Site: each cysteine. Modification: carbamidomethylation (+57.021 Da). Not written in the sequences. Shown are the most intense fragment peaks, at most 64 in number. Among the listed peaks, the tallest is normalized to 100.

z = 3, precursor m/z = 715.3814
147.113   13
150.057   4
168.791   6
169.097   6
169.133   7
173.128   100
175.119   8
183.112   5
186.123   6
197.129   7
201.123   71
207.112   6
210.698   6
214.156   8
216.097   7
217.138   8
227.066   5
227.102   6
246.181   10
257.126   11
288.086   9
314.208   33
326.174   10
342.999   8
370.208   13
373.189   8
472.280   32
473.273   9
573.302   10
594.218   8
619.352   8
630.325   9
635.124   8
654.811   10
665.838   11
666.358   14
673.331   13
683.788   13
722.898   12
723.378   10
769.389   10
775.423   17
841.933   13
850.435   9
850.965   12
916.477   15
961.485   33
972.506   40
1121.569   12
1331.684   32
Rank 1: TVLMQQIANAITHNHPEVK
Confidence in the match: 99%
Monoisotopic mass: 2143.1208 Da; Error: +0.7 ppm; Backbone bonds with an ion: 11 of 18; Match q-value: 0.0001; Taxon: Bdellovibrio bacteriovorus; Observed mass: 2143.122 Da
Explained peaks: y1 +K 147.113; y2 +V 246.181; y4 +PE 472.280; y6 +NH 723.378; y8 +TH 961.485; y11^2 +NAI 630.325; y12^2 +A 665.838; y15^2 +QQI 850.435; y17^2 +LM 972.506; b2 +TV 201.123; b3 +L 314.208; b5 +MQ 573.302; y15-NH3^2 841.933; b2-H2O 183.112; a2 173.128; int(PE) 227.102; int(QQ) 257.126; int(QQI) 370.208; int(LMQ) 373.189

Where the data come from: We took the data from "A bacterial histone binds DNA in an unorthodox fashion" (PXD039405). Sample details: organism: Bdellovibrio bacteriovorus; material: cells; extract: whole cell extract; method: Q Exactive, HCD, 120 min gradient. Digest: trypsin. The experiment used HCD for fragmentation.